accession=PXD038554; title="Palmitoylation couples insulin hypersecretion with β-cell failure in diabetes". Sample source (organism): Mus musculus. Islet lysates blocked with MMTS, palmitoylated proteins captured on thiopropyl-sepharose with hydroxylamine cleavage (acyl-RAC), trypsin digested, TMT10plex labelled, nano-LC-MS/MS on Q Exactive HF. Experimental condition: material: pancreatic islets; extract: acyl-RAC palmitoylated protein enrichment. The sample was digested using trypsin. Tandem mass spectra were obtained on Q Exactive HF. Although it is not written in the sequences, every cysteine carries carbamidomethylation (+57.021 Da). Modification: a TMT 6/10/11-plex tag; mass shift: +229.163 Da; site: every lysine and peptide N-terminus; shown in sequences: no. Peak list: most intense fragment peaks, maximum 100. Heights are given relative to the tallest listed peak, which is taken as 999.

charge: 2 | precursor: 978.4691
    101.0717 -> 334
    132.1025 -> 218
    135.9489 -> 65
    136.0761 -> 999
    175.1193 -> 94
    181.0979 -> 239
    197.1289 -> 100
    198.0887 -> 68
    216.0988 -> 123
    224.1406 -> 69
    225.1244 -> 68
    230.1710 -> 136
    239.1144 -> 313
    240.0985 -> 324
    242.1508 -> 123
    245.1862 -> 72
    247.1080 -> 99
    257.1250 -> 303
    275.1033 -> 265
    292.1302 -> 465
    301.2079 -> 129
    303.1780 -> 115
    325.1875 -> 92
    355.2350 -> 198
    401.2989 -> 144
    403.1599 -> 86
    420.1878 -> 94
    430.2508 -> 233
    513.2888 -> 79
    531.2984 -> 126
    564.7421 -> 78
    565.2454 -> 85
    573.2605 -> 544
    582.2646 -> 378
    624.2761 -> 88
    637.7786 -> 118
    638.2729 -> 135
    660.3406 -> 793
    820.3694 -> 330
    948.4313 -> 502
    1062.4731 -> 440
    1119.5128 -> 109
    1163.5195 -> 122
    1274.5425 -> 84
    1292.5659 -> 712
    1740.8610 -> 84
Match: AETECQNTEYQQLL
Confidence: secure
PTMs: only the fixed ones; Calculated monoisotopic mass: 1954.9145 Da; Matched intensity: 64%; Cleavages seen: 11 of 13; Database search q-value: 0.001; Peptide ends: one end was not made by the enzyme
Peak labels:
immonium Q	101.0717
y1	132.1025
immonium Y	136.0761
int. NT-H2O	198.0887
int. NT	216.0988
whole tag	230.1710
int. QL	242.1508
y2	245.1862
int. QQ	257.1250
int. YQ	292.1302
b1	301.2079
y3-H2O	355.2350
int. YQQ	420.1878
b2	430.2508
b3-H2O	513.2888
b3	531.2984
b4	660.3406
b5	820.3694
b6	948.4313
b7	1062.4731
b8	1163.5195
b9-H2O	1274.5425
b9	1292.5659